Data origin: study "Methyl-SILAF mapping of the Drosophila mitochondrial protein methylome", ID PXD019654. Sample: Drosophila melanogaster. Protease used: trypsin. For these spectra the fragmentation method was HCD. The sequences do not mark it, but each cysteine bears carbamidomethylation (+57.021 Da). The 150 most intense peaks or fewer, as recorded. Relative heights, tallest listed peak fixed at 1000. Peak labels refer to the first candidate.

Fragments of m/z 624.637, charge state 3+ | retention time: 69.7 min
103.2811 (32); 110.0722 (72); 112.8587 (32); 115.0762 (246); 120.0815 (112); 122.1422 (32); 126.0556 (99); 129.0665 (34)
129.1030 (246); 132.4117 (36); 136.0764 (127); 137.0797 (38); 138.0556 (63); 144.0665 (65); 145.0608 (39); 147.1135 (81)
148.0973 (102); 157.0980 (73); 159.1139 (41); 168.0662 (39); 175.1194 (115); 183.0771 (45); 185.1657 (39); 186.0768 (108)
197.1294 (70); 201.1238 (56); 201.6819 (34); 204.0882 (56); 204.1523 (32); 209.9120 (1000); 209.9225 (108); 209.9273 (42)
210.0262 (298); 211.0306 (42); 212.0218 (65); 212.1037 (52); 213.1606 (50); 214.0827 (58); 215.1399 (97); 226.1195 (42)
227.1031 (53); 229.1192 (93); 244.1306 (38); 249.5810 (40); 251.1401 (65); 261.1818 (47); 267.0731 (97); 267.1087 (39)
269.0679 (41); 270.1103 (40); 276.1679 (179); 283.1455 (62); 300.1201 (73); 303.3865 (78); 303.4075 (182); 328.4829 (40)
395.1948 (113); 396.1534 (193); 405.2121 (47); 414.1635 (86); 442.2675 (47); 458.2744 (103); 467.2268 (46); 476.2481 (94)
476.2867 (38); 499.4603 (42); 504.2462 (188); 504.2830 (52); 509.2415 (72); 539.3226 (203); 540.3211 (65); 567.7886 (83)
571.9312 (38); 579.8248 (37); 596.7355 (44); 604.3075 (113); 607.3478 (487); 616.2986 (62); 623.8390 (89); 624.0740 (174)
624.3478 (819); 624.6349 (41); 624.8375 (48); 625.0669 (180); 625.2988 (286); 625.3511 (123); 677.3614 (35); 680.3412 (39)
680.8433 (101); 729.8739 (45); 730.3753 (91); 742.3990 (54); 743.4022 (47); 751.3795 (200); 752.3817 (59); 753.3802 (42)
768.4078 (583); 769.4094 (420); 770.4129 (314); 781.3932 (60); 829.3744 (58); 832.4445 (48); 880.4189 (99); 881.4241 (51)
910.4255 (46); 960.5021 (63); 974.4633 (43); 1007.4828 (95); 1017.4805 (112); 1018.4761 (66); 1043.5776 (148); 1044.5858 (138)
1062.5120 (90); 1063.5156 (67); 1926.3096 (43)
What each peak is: immonium H at 110.0722, immonium F at 120.0815, y1 at 175.1194, b2 at 183.0771, b3 at 270.1103, y2 at 276.1679, b5-H2O at 396.1534, y3 at 405.2121, b5 at 414.1635, y4 at 476.2481, y8 2+ at 509.2415, y5 at 604.3075, precursor 3+ at 624.6349, y11 2+ at 680.3412, y12 2+ at 729.8739, y6 at 751.3795, y6 isotope at 752.3817, y6 2nd isotope at 753.3802, y7 at 880.4189, y7 isotope at 881.4241, y8 at 1017.4805, y8 isotope at 1018.4761
Sequences that fit:
* (pyro)-QASGSVVDKHEFQAETR [99%]
Mods: cyclisation to pyroglutamate on the N-terminus
Calculated mass: 1870.8810 Da
Cleavages seen: 12 of 16
From protein: Heat shock protein 75 kDa, mitochondrial (Trap1, A1Z6L9)
Position in protein: 57-73
Order not fixed by the main ion series: Q1-A2, G4-S5, V7-K9